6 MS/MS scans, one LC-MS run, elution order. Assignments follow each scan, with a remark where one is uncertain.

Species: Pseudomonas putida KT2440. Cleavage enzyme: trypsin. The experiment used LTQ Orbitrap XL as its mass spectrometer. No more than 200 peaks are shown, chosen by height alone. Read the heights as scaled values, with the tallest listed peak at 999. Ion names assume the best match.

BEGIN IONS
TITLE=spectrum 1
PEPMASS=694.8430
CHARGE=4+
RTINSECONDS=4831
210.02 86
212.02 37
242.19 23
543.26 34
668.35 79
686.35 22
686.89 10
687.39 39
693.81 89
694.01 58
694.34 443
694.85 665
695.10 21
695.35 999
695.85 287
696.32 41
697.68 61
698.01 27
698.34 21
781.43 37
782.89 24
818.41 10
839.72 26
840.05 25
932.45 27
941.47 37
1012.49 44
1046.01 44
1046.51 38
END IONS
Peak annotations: 668.35 = y5, 781.43 = y6, 941.47 = y7, 1012.49 = y8, 1046.01 = y18^2, 697.68 = y18^3, 242.19 = b2, 782.89 = b14^2, 818.41 = b15^2, 698.01 = y18^3 iso1, 698.34 = y18^3 iso2, 1046.51 = y18^2 iso1
Putative IDs: {"LKQAEDPSQPRDAQAQAC(+57.02)IEQHVR via the M+1 peak": "90%"}

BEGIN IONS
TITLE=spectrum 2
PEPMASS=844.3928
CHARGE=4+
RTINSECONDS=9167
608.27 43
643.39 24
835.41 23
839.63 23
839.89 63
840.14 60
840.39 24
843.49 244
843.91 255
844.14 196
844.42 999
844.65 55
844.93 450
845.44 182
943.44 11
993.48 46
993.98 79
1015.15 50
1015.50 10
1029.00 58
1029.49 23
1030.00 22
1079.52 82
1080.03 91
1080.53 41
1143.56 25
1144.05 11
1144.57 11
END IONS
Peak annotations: 643.39 = y5, 993.48 = y17^2, 1029.00 = y18^2, 1079.52 = y19^2, 1143.56 = y20^2, 608.27 = b10^2, 839.63 = prec-NH3^4, 993.98 = y17^2 iso1, 1080.03 = y19^2 iso1, 1080.53 = y19^2 iso2
Putative IDs: {"SNESKC(+57.02)PFHQTAGGGTTNRDWWPDQLNLR via the M+2 peak": "50%", "SN(+0.98)ESKC(+57.02)PFHQTAGGGTTNRDWWPDQLNLR via the M+1 peak": "10%", "other": "40%"}

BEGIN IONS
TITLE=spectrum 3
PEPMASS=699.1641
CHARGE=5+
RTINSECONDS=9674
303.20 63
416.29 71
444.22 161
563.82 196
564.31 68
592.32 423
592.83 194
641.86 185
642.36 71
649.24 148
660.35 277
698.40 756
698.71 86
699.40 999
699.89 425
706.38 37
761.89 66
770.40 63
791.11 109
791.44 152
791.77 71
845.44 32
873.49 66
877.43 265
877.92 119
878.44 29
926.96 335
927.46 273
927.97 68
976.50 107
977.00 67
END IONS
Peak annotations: 444.22 = y4, 563.82 = y11^2, 592.32 = y12^2, 641.86 = y13^2, 706.38 = y14^2, 770.40 = y15^2, 877.43 = b18^2, 926.96 = b19^2, 976.50 = b20^2, 761.89 = y15-NH3^2, 564.31 = y11^2 iso1, 592.83 = y12^2 iso1, 642.36 = y13^2 iso1, 927.46 = b19^2 iso1, 977.00 = b20^2 iso1
Putative IDs: {"NGDFGDKTGVVLGHEGIGVVQEVGPGVTSLKPGDR via the M+1 peak": "90%"}

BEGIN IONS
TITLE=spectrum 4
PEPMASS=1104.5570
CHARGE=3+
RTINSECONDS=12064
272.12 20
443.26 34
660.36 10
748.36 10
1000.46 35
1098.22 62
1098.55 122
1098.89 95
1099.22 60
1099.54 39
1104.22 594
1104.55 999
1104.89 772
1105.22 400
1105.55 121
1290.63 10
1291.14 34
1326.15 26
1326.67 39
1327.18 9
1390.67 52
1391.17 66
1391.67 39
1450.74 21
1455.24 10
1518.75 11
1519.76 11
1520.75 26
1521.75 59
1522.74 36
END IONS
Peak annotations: 748.36 = y6, 1000.46 = y8, 1450.74 = y12, 1521.75 = y13, 1290.63 = y23^2, 1326.15 = y24^2, 1390.67 = y25^2, 660.36 = b6, 1518.75 = b14, 272.12 = b3-H2O, 1098.22 = prec-H2O^3, 1104.22 = prec^3, 443.26 = int(VTNK), 1098.55 = prec-H2O^3 iso1, 1098.89 = prec-H2O^3 iso2, 1099.22 = prec-H2O^3 iso3, 1104.55 = prec^3 iso1, 1104.89 = prec^3 iso2, 1105.22 = prec^3 iso3, 1391.17 = y25^2 iso1, 1391.67 = y25^2 iso2, 1519.76 = b14 iso1, 1522.74 = y13 iso1
Putative IDs: {"STTLKEASEVTNKEGTLAHTLVHDALEEMR via the M+1 peak": "90%"}

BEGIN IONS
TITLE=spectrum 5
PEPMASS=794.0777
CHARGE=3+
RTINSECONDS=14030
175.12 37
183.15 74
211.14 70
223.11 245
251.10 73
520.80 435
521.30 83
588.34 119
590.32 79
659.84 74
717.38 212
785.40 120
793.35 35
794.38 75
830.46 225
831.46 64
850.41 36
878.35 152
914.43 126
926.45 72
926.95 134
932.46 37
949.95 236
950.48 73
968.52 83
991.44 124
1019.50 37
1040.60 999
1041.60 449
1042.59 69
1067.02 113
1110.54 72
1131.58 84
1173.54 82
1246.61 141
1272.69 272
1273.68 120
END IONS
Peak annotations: 588.34 = y6, 717.38 = y7, 830.46 = y8, 1040.60 = y10, 520.80 = y10^2, 251.10 = b2, 878.35 = b8, 991.44 = b9, 1173.54 = b11-H2O, 223.11 = a2, 183.15 = int(PL-CO), 211.14 = int(PL), 521.30 = y10^2 iso1, 831.46 = y8 iso1, 1041.60 = y10 iso1, 1042.59 = y10 iso2
Putative IDs: {"SYGQEAQNIVTM(+15.99)PLLEGLDGVK via the M+2 peak": "90%"}

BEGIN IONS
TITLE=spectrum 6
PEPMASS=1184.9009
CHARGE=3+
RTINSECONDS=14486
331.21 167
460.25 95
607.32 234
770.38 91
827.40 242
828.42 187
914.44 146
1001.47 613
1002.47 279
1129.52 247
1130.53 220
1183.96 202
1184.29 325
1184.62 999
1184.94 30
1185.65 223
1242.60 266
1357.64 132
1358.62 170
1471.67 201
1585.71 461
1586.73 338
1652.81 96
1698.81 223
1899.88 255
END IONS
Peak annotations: 331.21 = y3, 460.25 = y4, 607.32 = y5, 770.38 = y6, 827.40 = y7, 914.44 = y8, 1001.47 = y9, 1129.52 = y10, 1242.60 = y11, 1357.64 = y12, 1471.67 = y13, 1585.71 = y14, 1698.81 = y15, 1002.47 = y9 iso1, 1130.53 = y10 iso1
Putative IDs: {"MVSFKPGTPYDSELVAELNNDLQSSGYFEGVR via the M+3 peak": "85%", "other": "15%"}